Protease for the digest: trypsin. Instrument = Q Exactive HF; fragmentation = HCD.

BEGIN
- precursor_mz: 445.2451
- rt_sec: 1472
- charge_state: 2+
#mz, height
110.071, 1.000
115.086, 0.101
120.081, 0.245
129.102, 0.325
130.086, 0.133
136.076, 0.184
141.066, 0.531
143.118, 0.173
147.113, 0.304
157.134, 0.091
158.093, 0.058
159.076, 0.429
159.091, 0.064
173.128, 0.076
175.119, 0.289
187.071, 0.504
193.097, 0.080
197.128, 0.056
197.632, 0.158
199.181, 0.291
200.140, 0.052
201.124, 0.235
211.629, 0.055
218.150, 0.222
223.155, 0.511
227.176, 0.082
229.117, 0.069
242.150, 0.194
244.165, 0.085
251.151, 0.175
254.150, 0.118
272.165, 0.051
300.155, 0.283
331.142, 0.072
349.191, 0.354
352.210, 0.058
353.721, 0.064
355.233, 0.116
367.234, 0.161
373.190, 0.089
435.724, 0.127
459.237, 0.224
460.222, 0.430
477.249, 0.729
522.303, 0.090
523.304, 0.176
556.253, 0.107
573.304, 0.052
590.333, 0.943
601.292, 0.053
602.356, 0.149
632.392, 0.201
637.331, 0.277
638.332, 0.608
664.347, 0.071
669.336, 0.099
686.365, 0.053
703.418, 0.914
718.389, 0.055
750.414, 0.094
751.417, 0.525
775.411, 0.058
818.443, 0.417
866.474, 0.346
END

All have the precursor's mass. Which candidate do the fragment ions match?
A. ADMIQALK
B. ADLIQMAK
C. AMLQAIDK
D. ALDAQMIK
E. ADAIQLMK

B - ADLIQMAK. Matched b and y ions by option: 5 for A, 10 for B, 2 for C, 4 for D and 6 for E.

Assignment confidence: very high
Interpreted peaks: y1 147.113; y2 218.150; y3 349.191; y4 477.249; y5 590.333; y6 703.418; y6²⁺ 352.210; y7 818.443; b2 187.071; b3 300.155; y1-H2O 129.102; y1-NH3 130.086; y2-H2O 200.140; y2-NH3 201.124; y4-H2O 459.237; y4-NH3 460.222; y5-NH3 573.304; a2 159.076; internal LI-CO 199.181; internal LI 227.176; internal DL 229.117; internal IQ 242.150; internal QMA 331.142; internal LIQ 355.233; internal IQM 373.190